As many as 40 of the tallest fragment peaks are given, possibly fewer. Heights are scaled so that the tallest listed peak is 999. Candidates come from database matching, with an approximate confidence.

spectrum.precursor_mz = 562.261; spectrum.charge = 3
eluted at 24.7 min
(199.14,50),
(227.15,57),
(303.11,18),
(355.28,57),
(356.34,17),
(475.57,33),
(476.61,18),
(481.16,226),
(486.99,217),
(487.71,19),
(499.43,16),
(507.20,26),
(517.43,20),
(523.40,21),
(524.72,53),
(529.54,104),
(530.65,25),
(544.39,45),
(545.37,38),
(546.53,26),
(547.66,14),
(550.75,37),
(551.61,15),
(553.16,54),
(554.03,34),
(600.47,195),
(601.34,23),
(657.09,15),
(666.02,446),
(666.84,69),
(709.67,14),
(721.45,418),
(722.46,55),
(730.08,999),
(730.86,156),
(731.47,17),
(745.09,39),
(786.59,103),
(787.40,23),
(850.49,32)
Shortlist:
1. ILQMADNTGANDEHR (confidence 0.90)
Formula: C67H109N23O26S; Calculated mass: 1683.7635 Da; Bond coverage: 5 of 14; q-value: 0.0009; Precursor neutral mass: 1683.761 Da
Assignments:
(199.14,50) a2+,
(227.15,57) b2+,
(303.11,18) unknown,
(355.28,57) b3+,
(356.34,17) b3+ 13C,
(475.57,33) unknown,
(476.61,18) unknown,
(481.16,226) y13-H2O+++,
(486.99,217) y13+++,
(487.71,19) unknown,
(499.43,16) unknown,
(507.20,26) y9++,
(517.43,20) unknown,
(523.40,21) unknown,
(524.72,53) y14+++,
(529.54,104) unknown,
(530.65,25) unknown,
(544.39,45) unknown,
(545.37,38) unknown,
(546.53,26) unknown,
(547.66,14) unknown,
(550.75,37) unknown,
(551.61,15) unknown,
(553.16,54) unknown,
(554.03,34) unknown,
(600.47,195) y11++,
(601.34,23) unknown,
(657.09,15) unknown,
(666.02,446) y12++,
(666.84,69) unknown,
(709.67,14) unknown,
(721.45,418) unknown,
(722.46,55) unknown,
(730.08,999) y13++,
(730.86,156) unknown,
(731.47,17) unknown,
(745.09,39) unknown,
(786.59,103) y14++ or b7+,
(787.40,23) unknown,
(850.49,32) unknown

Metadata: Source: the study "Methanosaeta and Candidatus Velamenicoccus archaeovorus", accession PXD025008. Digested with trypsin. MS/MS on LTQ Orbitrap Velos, fragmentation by CID. Fragment tolerance: 0.5 m/z.